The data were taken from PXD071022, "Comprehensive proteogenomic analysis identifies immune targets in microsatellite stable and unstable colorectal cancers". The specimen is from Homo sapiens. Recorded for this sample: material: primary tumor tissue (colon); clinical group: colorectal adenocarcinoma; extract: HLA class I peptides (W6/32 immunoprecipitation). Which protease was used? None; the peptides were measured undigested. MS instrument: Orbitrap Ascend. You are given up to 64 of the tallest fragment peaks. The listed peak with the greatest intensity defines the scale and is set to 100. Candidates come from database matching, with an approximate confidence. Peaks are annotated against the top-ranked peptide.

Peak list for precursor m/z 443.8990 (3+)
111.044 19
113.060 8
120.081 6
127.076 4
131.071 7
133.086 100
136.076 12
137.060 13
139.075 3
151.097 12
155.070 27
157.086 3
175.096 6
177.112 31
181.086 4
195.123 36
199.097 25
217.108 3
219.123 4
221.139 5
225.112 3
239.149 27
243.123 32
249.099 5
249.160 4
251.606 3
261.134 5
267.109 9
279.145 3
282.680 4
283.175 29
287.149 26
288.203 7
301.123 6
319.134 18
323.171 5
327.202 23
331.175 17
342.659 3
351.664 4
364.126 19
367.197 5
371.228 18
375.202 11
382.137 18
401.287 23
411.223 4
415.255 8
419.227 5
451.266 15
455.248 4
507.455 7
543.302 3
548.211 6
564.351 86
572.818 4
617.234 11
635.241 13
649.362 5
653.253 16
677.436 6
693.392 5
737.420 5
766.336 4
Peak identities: y2 = 288.203, y3 = 401.287, y4 = 564.351, y4(2+) = 282.680, y5 = 677.436, b2 = 267.109, b3 = 382.137, b6 = 653.253, b7 = 766.336, b2-H2O = 249.099, b3-H2O = 364.126, b5-H2O = 548.211, b6-H2O = 635.241, immonium Y = 136.076
Proposed peptide: EHDPSSIYLRI
Confidence: 0.99
Alternatives: -
PTMs: none | Calculated mass: 1328.6725 Da | Precursor mass error: +2.0 ppm | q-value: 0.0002 | Source protein: HEAT repeat-containing protein 5B (HEATR5B, Q9P2D3) | Location: 754-764 | Taxon: Homo sapiens | Measured neutral mass: 1328.675 Da